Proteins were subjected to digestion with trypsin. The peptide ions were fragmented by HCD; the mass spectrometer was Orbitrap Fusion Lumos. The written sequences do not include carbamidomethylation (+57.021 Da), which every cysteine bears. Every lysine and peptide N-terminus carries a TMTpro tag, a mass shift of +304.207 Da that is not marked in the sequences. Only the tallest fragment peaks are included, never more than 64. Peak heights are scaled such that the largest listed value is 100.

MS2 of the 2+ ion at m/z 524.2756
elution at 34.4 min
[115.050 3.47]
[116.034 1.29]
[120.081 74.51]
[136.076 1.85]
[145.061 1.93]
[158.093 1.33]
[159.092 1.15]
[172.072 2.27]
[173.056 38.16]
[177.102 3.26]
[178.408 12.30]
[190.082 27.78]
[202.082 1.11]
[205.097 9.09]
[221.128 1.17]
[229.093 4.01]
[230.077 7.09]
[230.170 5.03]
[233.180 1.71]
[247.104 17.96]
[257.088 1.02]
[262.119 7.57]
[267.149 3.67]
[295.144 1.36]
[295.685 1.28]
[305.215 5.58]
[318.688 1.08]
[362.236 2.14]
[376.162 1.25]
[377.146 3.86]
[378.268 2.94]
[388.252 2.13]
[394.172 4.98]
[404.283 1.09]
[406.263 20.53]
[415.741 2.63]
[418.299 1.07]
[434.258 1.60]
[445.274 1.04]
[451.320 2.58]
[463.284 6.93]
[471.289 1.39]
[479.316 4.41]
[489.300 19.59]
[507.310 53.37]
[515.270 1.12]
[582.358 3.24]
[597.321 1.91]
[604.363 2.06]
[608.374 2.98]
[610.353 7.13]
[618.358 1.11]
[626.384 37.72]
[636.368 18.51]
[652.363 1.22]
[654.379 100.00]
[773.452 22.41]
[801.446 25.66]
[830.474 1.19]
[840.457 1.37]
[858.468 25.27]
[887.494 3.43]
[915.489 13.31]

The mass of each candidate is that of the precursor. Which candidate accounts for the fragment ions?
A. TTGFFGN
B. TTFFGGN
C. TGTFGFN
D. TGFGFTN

Choice B (TTFFGGN). Tally of matched b and y ions: 5 for A, 9 for B, 3 for C and 4 for D.

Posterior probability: 99%
What each peak is: 115.050 [y1-H2O]; 116.034 [y1-NH3]; 120.081 [immonium F]; 172.072 [y2-H2O]; 173.056 [y2-NH3]; 177.102 [internal FG-CO]; 190.082 [y2]; 205.097 [internal FG]; 229.093 [y3-H2O]; 230.077 [y3-NH3]; 247.104 [y3]; 262.119 [internal FGG]; 267.149 [internal FF-CO]; 295.144 [internal FF]; 305.215 [tag ion]; 376.162 [y4-H2O]; 377.146 [y4-NH3]; 378.268 [a1]; 394.172 [y4]; 406.263 [b1]; 479.316 [a2]; 489.300 [b2-H2O]; 507.310 [b2]; 515.270 [precursor-H2O²⁺]; 626.384 [a3]; 636.368 [b3-H2O]; 654.379 [b3]; 773.452 [a4]; 801.446 [b4]; 830.474 [a5]; 840.457 [b5-H2O]; 858.468 [b5]; 887.494 [a6]; 915.489 [b6]